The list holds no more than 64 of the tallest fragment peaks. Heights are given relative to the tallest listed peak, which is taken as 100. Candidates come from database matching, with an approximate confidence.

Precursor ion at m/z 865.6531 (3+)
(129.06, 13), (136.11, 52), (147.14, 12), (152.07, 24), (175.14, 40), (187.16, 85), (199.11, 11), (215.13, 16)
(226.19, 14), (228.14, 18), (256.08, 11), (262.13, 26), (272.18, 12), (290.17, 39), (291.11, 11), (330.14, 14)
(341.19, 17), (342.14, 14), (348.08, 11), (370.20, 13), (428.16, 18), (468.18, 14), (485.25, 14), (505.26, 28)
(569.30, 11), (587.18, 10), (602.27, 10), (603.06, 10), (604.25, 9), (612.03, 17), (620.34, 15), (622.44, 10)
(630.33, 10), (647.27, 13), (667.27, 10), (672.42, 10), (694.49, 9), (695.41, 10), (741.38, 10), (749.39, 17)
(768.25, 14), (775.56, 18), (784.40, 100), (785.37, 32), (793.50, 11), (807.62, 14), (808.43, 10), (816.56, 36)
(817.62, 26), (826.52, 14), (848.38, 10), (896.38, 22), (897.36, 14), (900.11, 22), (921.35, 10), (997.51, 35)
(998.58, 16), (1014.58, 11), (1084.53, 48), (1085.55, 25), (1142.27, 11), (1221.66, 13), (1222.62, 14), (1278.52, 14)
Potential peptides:
  DVGS[+79.9663]ENDFADDEHSTFEDNESR - 95%
Modifications: phosphorylation on S4; Formula: C101H144N29O50P; Theoretical neutral mass: 2593.9354 Da; Explained intensity: 40%; Cleavages seen: 14 of 21; Protein: Sodium channel protein type 1 subunit alpha (Scn1a, A2APX8); Location: 583-604; Taxon: Mus musculus; Neutral mass: 2593.937 Da; Order taken from the database: D1-V2, S4-E5, N6-D7, A9-E12, N19-E20
Assignments:
* 175.14 = y1
* 187.16 = a2
* 215.13 = b2
* 262.13 = y2
* 272.18 = b3
* 341.19 = b4-H3PO4
* 505.26 = y4
* 602.27 = y5-H2O
* 620.34 = y5
* 749.39 = y6
* 775.56 = y19 3+
* 826.52 = y14 2+
* 896.38 = y7
* 897.36 = y7 13C
* 900.11 = y15 2+
* 997.51 = y8
* 998.58 = y8 13C
* 1014.58 = y17 2+
* 1084.53 = y9
* 1085.55 = y9 13C
* 1221.66 = y10

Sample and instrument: In terms of species, the sample is from Mus musculus. The measurements were made on Orbitrap Fusion Lumos. Low-resolution MS/MS; allow 0.5 m/z on fragment masses.